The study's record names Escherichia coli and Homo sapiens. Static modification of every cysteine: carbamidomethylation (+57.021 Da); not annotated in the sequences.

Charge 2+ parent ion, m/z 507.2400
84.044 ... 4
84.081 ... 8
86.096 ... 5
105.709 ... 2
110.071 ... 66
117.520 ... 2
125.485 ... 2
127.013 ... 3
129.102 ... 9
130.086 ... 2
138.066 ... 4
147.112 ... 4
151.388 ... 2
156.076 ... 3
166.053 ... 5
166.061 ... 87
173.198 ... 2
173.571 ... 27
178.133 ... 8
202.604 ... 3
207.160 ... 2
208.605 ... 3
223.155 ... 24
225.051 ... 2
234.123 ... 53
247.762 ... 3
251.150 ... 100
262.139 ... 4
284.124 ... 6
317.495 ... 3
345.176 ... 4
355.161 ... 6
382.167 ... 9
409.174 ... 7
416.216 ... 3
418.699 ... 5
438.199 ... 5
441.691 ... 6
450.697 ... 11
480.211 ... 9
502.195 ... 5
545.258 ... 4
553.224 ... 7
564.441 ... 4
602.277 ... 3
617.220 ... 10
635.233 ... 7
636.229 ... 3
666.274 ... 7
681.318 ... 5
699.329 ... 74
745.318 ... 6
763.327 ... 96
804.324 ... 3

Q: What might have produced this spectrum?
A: IHPGEAM[Oxidation]DK (confidence 99%)

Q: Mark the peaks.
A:
imm E-18	84.044
imm K-17	84.081
imm L/I	86.096
imm H	110.071
y1-18	129.102
y1-17	130.086
y1	147.112
a2	223.155
b2	251.150
y2	262.139
int PGE	284.124
y3-64	345.176
int PGEA	355.161
y7^2	382.167
y3	409.174
y4-64	416.216
y8-64^2	418.699
y8-18^2	441.691
y8^2	450.697
y4	480.211
int PGEAM[Oxidation]	502.195
y5-64	545.258
y6-64	602.277
int PGEAM[Oxidation]D	617.220
y6	666.274
y7-64	699.329
y7-18	745.318
y7	763.327

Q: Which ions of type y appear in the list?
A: y1, y2, y3, y4, y6, y7 and y8.

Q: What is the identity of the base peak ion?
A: It is b2 at m/z 251.150: the first 2 residues (IH), charge 1+.

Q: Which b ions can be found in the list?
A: b2.